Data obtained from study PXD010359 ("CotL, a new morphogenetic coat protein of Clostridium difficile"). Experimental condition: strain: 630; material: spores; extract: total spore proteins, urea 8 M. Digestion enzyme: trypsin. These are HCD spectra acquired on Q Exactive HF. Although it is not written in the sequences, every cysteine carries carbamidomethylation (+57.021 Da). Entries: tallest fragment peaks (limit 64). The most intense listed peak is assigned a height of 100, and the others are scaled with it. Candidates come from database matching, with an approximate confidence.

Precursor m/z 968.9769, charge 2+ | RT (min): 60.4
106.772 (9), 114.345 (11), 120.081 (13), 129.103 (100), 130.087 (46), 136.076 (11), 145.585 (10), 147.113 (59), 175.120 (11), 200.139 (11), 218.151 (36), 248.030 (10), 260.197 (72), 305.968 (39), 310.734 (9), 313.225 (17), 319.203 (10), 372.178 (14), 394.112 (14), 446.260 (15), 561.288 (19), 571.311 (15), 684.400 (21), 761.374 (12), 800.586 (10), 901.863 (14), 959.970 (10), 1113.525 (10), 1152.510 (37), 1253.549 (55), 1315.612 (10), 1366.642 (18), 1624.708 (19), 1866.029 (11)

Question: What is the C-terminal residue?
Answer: Lysine, K.

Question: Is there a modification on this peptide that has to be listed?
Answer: Nope.

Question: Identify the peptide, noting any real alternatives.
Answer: KAIEEITFEDAEDADIK
Posterior probability: 99%
Other contenders: -

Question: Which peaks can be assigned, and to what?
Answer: 129.103 y1-H2O, 260.197 y2, 147.113 y1, 1253.549 y11, 130.087 y1-NH3, 1152.510 y10, 684.400 b6, 1624.708 y14, 561.288 y5, 1366.642 y12, 313.225 b3, 446.260 y4, 571.311 b5, 372.178 int(IEE), 120.081 imm(F), 761.374 y7, 200.139 b2, 959.970 parent-H2O^2

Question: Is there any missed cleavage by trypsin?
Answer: It contains 1, located after K1.

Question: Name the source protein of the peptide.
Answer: Anaerobic ribonucleoside triphosphate reductase (nrdD, Q18CJ6), residues 108 to 124.

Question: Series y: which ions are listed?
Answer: y1, y2, y4, y5, y7, y10, y11, y12 and y14.